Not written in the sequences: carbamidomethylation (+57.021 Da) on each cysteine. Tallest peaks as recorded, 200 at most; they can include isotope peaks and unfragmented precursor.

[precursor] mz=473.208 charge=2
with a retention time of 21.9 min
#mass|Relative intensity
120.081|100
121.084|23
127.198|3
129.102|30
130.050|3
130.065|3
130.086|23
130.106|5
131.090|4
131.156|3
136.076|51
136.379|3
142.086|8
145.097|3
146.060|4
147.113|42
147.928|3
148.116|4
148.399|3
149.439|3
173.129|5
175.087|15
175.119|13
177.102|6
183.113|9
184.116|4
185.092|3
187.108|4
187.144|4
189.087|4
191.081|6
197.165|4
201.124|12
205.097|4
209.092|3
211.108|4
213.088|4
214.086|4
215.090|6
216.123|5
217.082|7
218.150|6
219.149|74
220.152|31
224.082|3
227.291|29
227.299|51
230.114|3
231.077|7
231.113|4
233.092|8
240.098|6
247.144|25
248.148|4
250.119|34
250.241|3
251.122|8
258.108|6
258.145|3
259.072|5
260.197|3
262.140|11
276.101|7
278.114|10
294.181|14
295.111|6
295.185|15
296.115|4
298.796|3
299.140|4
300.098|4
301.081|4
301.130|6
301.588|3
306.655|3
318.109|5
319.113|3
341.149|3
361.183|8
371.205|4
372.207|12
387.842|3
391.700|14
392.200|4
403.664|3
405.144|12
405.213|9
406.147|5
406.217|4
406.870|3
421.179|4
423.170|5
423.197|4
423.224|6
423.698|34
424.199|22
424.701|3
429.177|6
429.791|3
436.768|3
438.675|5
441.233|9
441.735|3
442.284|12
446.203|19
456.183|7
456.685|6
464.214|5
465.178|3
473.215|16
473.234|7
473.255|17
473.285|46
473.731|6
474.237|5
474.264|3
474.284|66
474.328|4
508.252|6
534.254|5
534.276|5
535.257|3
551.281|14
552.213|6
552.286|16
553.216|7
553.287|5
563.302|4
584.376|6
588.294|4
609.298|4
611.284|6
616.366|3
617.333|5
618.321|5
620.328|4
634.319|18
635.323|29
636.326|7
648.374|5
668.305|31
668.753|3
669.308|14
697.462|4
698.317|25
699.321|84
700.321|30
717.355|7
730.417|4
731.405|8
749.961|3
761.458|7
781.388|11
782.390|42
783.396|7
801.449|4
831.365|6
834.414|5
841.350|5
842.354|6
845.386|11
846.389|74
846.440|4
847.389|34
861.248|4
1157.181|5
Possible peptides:
  NYGFW[+15.9949]DK	fair, 75%
  another sequence or form	speculative, 25%
Matched peaks: {"120.081": "imm. F", "121.084": "imm. F 13C", "129.102": "y1-H2O", "130.086": "y1-NH3", "131.090": "y1-NH3 13C", "136.076": "imm. Y", "147.113": "y1", "148.116": "y1 13C", "250.119": "a2", "251.122": "a2 13C", "262.140": "y2", "278.114": "b2", "318.109": "b3-NH3", "446.203": "y3-H2O", "464.214": "y3", "465.178": "b4-NH3", "611.284": "y4", "668.305": "y5", "669.308": "y5 13C", "831.365": "y6"}

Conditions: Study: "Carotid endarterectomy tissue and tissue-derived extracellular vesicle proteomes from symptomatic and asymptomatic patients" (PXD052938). Species of origin: Homo sapiens. Proteolysis: trypsin. Data were collected with HCD fragmentation on Orbitrap Exploris 480.